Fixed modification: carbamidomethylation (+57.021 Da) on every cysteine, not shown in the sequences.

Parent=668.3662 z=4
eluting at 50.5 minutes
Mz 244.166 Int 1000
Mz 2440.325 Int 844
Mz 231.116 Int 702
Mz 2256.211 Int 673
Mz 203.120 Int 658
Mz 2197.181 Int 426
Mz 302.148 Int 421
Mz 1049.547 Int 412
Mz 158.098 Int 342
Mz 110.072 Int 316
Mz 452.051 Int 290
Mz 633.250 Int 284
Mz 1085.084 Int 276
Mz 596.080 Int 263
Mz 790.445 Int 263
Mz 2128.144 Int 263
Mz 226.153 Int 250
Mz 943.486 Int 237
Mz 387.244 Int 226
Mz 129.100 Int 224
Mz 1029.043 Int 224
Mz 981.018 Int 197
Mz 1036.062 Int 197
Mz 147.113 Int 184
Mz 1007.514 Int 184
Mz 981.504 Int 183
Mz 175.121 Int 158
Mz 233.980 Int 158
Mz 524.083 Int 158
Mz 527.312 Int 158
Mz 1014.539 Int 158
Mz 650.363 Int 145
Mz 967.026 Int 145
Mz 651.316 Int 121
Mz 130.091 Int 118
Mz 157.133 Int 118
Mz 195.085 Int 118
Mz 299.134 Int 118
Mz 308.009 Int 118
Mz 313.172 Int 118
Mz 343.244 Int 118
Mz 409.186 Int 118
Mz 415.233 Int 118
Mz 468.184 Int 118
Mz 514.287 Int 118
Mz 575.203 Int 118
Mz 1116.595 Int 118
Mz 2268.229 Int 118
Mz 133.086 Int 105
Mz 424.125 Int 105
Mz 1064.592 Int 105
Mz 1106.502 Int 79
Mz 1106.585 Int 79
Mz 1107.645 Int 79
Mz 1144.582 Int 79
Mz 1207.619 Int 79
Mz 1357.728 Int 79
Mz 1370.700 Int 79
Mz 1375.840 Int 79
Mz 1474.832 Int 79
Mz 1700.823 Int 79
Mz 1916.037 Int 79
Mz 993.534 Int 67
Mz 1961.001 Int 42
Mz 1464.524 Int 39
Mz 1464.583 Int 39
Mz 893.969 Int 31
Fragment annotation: 147.113 = y1 +K; 244.166 = y2 +P; 1029.043 = y18^2; 2128.144 = y19 +A; 1064.592 = y19^2; 2256.211 = y20 +Q; 790.445 = y21^3 +L; 2440.325 = y22 +A; 231.116 = b2 +MV; 302.148 = b3 +A; 415.233 = b4 +L; 967.026 = b18^2; 226.153 = y2-H2O; 1357.728 = y12-H2O; 993.534 = b10-NH3; 1474.832 = b14-NH3; 1916.037 = b18-NH3; 203.120 = a2; 387.244 = a4; 110.072 = imm H
First choice: MVALQAPVTVERPVRGDLEEHVPK [90%]
Formula: C117H196N34O35S
Monoisotopic mass: 2669.4323 Da
Precursor mass error: +1.3 ppm
Intensity explained: 49%
Cleavages seen: 8 of 23
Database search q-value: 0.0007
Neutral mass: 2669.436 Da

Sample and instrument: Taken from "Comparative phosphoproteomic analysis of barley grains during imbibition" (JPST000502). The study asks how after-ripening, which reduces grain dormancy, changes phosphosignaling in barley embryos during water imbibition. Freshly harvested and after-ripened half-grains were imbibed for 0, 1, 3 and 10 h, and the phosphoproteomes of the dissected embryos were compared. Conditions of this sample: organism: Hordeum vulgare; strain: Golden Promise; material: embryo; extract: phosphopeptide enrichment (HAMMOC, titania). The proteins had been digested by trypsin. MS instrument: TripleTOF 5600.